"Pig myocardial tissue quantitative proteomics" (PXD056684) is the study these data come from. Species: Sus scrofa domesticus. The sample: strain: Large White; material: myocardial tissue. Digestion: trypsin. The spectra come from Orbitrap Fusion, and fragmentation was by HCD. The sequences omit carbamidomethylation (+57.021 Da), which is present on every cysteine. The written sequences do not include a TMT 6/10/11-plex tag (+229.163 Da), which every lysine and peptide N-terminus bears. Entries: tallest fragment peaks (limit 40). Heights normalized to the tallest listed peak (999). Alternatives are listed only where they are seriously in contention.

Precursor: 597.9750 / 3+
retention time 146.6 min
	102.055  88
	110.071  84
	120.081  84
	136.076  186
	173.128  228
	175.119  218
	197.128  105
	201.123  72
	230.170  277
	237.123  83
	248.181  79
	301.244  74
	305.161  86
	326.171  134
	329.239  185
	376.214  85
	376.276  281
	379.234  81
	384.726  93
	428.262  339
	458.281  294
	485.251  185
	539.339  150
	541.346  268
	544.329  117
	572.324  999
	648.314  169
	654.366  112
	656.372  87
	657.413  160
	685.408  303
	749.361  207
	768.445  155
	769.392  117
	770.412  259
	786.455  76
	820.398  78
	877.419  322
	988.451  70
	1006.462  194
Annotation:
| m/z | ion |
|---|---|
| 175.119 | y1 +R |
| 485.251 | y3 +YF |
| 648.314 | y4 +Y |
| 749.361 | y5 +T |
| 820.398 | y6 +A |
| 877.419 | y7 +G |
| 1006.462 | y8 +E |
| 329.239 | b1 +V |
| 458.281 | b2 +E |
| 572.324 | b3 +N |
| 685.408 | b4 +L |
| 786.455 | b5 +T |
| 305.161 | y2-NH3 |
| 988.451 | y8-H2O |
| 768.445 | b5-H2O |
| 301.244 | a1 |
| 544.329 | a3 |
| 657.413 | a4 |
| 102.055 | imm E |
| 120.081 | imm F |
| 136.076 | imm Y |
| 230.170 | tag ion |
Putative IDs:
1. VENLTEGATYYFR, confident, 99%
Elemental formula: C79[13C]4H123N18[15N]O25
Precursor error: -0.6 ppm
Matched intensity: 63%
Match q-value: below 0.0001
Measured neutral mass: 1790.903 Da
Order taken from the database: Y11-F12